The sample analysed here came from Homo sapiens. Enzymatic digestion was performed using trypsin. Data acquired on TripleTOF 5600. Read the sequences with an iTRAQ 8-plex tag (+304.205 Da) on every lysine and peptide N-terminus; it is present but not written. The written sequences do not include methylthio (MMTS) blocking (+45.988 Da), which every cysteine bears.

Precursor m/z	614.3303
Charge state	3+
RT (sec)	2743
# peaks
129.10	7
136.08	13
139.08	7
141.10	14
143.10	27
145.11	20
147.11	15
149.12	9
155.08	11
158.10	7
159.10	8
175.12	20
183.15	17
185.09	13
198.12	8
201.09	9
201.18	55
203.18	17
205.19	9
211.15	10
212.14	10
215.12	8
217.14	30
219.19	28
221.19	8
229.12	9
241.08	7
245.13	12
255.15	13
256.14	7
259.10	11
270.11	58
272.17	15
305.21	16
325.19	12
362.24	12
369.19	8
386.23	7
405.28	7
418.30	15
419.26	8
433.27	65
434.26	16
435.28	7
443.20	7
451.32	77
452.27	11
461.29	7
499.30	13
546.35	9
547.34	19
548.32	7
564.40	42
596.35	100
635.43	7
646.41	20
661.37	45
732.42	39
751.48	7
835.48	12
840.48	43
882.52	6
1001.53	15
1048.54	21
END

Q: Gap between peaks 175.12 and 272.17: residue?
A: Gap: 97.05 | Match: proline (P) | Residue mass: 97.05

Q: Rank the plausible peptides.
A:
* QIDAPGDPFPLNPR: very high

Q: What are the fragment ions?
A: y1 175.12; y2-NH3 255.15; internal-PGD 270.11; y2 272.17; internal-PLN 325.19; y3-NH3 369.19; a1 405.28; b1 433.27; y4 499.30; b2 546.35; y5 596.35; b3 661.37; b4 732.42; y7 840.48; b7 1001.53

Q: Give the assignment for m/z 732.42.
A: m/z: 732.42 | Ion: b4 | Description: the first 4 residues (QIDA), charge 1+